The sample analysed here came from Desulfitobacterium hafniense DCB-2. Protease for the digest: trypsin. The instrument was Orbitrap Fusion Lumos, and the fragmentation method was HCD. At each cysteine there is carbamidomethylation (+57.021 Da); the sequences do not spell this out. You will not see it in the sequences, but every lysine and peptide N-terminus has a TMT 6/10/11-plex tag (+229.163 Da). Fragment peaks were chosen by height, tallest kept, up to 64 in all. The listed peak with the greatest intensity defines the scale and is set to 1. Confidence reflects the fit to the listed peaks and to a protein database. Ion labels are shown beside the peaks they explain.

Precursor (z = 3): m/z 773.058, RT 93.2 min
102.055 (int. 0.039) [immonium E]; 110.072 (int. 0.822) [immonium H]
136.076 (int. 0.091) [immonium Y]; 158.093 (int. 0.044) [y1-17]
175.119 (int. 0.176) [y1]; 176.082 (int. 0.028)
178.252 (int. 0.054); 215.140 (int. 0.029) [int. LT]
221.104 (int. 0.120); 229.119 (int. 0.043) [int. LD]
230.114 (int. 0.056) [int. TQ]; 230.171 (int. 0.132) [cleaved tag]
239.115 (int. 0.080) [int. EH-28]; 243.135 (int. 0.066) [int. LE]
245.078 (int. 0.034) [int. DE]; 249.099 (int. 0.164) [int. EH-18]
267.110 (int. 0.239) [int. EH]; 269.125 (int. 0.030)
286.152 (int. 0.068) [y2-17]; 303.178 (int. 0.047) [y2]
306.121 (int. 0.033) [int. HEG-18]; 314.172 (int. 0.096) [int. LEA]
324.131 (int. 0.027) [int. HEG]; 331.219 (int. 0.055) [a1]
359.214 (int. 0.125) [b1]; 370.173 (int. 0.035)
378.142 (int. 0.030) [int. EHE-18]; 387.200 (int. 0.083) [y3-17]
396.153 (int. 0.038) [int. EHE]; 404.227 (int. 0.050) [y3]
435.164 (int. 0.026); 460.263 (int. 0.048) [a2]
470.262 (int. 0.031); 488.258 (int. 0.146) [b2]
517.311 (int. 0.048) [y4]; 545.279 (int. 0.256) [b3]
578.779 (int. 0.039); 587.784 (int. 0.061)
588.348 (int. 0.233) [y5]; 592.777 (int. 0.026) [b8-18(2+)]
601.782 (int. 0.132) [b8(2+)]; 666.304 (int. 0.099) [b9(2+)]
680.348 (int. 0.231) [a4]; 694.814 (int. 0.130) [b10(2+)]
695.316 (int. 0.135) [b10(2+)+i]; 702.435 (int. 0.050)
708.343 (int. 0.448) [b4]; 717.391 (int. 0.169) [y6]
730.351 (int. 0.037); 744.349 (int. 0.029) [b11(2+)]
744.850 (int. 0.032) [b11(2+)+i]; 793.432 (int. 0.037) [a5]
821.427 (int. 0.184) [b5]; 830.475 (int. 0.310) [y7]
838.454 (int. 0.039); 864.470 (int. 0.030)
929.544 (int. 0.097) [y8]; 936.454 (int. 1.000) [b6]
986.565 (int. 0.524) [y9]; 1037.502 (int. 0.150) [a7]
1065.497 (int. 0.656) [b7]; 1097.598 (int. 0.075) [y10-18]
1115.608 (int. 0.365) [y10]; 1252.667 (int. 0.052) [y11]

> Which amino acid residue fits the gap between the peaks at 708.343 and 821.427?
The step is 113.084; leucine or isoleucine (L/I) has residue mass 113.084 and matches it.

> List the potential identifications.
1. EEGYLDEHEGVLEALTQR [firm]